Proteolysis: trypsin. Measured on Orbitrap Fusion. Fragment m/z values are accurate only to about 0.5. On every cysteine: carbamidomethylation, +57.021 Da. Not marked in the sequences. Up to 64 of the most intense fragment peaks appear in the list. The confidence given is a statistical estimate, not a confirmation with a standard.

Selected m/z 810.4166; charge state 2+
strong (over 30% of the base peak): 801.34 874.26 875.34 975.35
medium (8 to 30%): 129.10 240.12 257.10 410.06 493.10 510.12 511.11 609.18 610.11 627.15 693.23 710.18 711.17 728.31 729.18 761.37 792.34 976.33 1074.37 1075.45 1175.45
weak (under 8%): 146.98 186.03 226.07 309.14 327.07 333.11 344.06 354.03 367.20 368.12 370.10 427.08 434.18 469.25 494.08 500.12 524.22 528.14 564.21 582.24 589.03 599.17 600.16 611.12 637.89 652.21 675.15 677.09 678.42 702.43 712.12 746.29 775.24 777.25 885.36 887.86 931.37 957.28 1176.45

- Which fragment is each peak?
  y1 +K = 146.98; y3 +SV = 333.11; y4 +T = 434.18; y9 = 777.25; y10 +P = 874.26; y11 +T = 975.35; y12 +V = 1074.37; y13 +T = 1175.45; b2 +QG = 186.03; b4 +TG = 344.06; y1-H2O = 129.10; b4-NH3 = 327.07; b5-H2O = 427.08; b6-H2O = 528.14; b7-H2O = 627.15; b8-H2O = 728.31; parent-H2O(2+) = 801.34; y10 isotope = 875.34; y11 isotope = 976.33; y12 isotope = 1075.45; y13 isotope = 1176.45

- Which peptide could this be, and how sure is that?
  QGTGTTVTPGGSAATSVK
P(correct): 0.98